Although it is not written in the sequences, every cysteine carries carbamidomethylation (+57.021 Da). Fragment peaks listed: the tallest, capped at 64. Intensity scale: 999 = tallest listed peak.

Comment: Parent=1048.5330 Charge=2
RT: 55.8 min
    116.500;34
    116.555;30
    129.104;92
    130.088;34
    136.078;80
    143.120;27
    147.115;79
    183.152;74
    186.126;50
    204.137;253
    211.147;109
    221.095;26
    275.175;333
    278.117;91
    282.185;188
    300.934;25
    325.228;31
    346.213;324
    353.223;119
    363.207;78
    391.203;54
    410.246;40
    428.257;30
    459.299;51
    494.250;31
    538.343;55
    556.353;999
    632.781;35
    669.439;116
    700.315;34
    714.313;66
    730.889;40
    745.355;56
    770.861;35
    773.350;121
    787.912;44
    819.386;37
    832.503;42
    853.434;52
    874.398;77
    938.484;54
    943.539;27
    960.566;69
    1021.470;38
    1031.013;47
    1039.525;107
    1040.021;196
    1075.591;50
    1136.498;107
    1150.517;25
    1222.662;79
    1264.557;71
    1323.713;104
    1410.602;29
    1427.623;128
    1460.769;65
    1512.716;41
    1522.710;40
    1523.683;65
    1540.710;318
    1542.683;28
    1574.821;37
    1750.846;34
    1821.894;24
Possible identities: {"GYGIMNHTFDQYLPLAAGK": 0.99}
Modifications: none
Formula: C96H142N24O27S
Intensity explained: 93%
Bond coverage: 17 of 18
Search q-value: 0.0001
Protein: Large ribosomal subunit assembly factor BipA (typA, A0AAW9JUU0)
Taxon: Carnobacterium maltaromaticum
Precursor neutral mass: 2095.051 Da
Order not shown by the fragments: G1-Y2
Fragment annotation:
- 147.12: y1 +K
- 204.14: y2 +G
- 275.18: y3 +A
- 346.21: y4 +A
- 459.30: y5 +L
- 556.35: y6 +P
- 669.44: y7 +L
- 832.50: y8 +Y
- 960.57: y9 +Q
- 1075.59: y10 +D
- 1222.66: y11 +F
- 1323.71: y12 +T
- 1460.77: y13 +H
- 730.89: y13++
- 1574.82: y14 +N
- 787.91: y14++
- 853.43: y15++ +M
- 938.48: y17++ +GI
- 221.10: b2 +GY
- 278.12: b3 +G
- 391.20: b4 +I
- 773.35: b7 +MNH
- 874.40: b8 +T
- 1021.47: b9 +F
- 1136.50: b10 +D
- 1264.56: b11 +Q
- 632.78: b11++
- 1427.62: b12 +Y
- 714.31: b12++
- 1540.71: b13 +L
- 770.86: b13++
- 819.39: b14++ +P
- 1750.85: b15 +L
- 1821.89: b16 +A
- 129.10: y1-H2O
- 130.09: y1-NH3
- 186.13: y2-H2O
- 943.54: y9-NH3
- 1410.60: b12-NH3
- 1522.71: b13-H2O
- 1523.68: b13-NH3
- 363.21: a4
- 745.36: a7
- 1512.72: a13
- 1039.53: precursor-H2O++
- 1040.02: precursor-NH3++
- 183.15: LP-CO internal
- 211.15: LP internal
- 282.19: PLA internal
- 353.22: PLAA internal
- 410.25: PLAAG internal
- 136.08: immonium Y

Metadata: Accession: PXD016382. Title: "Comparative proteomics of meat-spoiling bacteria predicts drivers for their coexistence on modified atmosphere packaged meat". Conditions of this sample: material: bacterial cells; medium: meat simulation medium; time: exponential growth phase. Protease used: trypsin. Spectra from Q Exactive HF-X, fragmentation method HCD.